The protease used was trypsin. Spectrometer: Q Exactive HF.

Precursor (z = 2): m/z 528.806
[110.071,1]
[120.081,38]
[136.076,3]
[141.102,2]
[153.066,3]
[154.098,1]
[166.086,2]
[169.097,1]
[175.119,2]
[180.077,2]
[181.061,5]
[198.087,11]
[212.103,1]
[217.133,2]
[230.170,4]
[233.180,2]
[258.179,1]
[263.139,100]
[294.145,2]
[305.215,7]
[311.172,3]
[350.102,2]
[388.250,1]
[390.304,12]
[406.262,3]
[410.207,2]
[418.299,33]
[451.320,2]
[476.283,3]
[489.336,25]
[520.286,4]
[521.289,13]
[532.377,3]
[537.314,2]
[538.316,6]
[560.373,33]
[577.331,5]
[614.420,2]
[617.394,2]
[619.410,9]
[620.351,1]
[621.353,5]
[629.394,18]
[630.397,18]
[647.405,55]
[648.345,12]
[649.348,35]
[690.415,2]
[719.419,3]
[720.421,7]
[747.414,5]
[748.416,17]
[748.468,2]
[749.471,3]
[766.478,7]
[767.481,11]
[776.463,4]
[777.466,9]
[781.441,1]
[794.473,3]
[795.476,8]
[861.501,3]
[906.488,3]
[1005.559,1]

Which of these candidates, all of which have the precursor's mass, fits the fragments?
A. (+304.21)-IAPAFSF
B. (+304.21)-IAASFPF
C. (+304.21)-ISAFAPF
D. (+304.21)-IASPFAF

Option: B; peptide: (+304.21)-IAASFPF. Matches among the b and y ions: 3 for A, 8 for B, 4 for C and 3 for D.

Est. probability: 0.98
Annotated peaks: 263.139 [y2], 647.405 [b4], 120.081 [imm. F], 560.373 [b3], 418.299 [b1], 489.336 [b2], 629.394 [b4-H2O], 390.304 [a1], 619.410 [a4], 305.215 [intact tag], 766.478 [a5], 776.463 [b5-H2O], 532.377 [a3], 794.473 [b5], 166.086 [y1], 410.207 [y3]